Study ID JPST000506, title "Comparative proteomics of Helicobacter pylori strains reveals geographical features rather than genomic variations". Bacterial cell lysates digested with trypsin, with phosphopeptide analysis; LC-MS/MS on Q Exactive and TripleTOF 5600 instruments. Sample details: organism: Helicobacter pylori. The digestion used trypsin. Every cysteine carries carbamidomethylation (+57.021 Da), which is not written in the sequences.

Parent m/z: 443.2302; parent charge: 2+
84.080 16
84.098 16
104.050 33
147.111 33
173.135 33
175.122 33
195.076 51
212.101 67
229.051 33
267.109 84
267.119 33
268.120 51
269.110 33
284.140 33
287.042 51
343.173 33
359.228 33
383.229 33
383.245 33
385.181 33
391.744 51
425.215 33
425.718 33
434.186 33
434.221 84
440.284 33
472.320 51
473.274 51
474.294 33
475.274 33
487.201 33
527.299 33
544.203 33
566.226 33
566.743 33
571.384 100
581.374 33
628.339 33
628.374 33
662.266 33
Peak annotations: 175.122 y1; 440.284 y3; 527.299 y4; 628.339 y5; 566.226 b5-NH3; 434.221 p-H2O²⁺; 84.080 imm. K-NH3
Top candidate: EQTSHKR [strong, 90%]
PTMs: none
Bond coverage: 4 of 6
Protein's organism: Helicobacter pylori
Neutral mass: 884.446 Da
Residues the ladder does not order: E1-Q2, H5-K6